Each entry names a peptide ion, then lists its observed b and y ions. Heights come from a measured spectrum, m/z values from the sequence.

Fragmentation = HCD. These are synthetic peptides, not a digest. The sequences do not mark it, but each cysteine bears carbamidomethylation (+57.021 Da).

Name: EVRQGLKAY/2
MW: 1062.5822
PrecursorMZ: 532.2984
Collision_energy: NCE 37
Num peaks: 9
182.081 92 y1
253.118 27 y2
381.213 7 y3
385.219 13 b3
406.243 4 b7++
441.761 70 b8++
570.299 28 b5
683.383 100 b6
811.478 57 b7

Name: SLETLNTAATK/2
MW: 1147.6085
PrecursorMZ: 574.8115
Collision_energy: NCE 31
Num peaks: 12
147.113 7 y1
201.123 78 b2
248.160 12 y2
319.198 18 y3
330.166 13 b3
390.235 15 y4
431.214 8 b4
491.282 20 y5
605.325 49 y6
718.409 38 y7
819.457 75 y8
948.500 100 y9

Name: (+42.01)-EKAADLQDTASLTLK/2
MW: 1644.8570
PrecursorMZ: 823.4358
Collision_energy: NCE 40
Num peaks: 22
147.113 85 y1
260.197 54 y2
300.155 41 b2
361.245 61 y3
371.193 100 b3
442.230 39 b4
474.329 22 y4
507.741 2 b9++
557.257 21 b5
561.361 27 y5
632.398 11 y6
670.341 7 b6
733.445 12 y7
798.399 4 b7
848.472 9 y8
913.426 3 b8
976.531 5 y9
1014.474 2 b9
1089.615 4 y10
1204.642 4 y11
1275.679 4 y12
1346.716 3 y13

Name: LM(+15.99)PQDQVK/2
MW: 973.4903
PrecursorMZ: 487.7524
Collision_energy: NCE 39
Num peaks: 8
147.113 15 y1
246.181 9 y2
261.127 23 b2
357.693 13 y6++
374.240 11 y3
489.267 32 y4
617.325 13 y5
714.378 100 y6